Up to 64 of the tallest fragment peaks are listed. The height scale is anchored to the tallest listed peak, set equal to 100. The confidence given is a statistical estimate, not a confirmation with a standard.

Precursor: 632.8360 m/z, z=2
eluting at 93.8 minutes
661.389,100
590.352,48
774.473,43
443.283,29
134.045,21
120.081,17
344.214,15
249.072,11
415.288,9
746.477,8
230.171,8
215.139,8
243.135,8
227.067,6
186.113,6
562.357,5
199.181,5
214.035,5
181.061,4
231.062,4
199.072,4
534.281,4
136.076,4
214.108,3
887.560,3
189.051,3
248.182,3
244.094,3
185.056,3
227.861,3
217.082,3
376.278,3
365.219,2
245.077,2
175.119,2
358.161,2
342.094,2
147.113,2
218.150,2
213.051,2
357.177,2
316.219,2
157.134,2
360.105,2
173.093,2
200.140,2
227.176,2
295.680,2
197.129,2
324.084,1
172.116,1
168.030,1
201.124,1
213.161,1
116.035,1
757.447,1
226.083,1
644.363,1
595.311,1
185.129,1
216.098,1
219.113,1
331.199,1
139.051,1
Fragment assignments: y1-H2O at 116.04; F immonium at 120.08; y1 at 134.05; int AL-CO at 157.13; int AL at 185.13; int LL-CO at 199.18; int LE-CO at 215.14; int ED-CO at 217.08; int FA at 219.11; int ED-H2O at 227.07; int LL at 227.18; cleaved tag at 230.17; y2-H2O at 231.06; int LE at 243.14; int ED at 245.08; y2 at 249.07; a1 at 316.22; b1 at 344.21; int LED at 358.16; y3-H2O at 360.11; a2 at 415.29; b2 at 443.28; a3 at 562.36; b3 at 590.35; b4-NH3 at 644.36; b4 at 661.39; a5 at 746.48; b5-NH3 at 757.45; b5 at 774.47; b6 at 887.56
What it could be:
1. (tmt)-NVFALLEDD - very strong, 99%
Molecular formula: C54[13C]4H90N11[15N]O19 | Calculated monoisotopic mass: 1263.6550 Da | Explained intensity: 82% | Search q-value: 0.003 | Protein match: Guanine nucleotide-binding protein-like 1 (Ns4, Q9VIJ9) | Residues the ladder does not order: none

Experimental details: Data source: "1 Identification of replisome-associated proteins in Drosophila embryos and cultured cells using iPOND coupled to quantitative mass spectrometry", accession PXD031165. The sample was prepared from Drosophila melanogaster. Conditions of this sample: extract: iPOND streptavidin pull-down of EdU-labelled nascent chromatin; multiplexed conditions: EdU pulse and thymidine chase replicates. Proteins were proteolysed with trypsin. The data were collected using HCD fragmentation.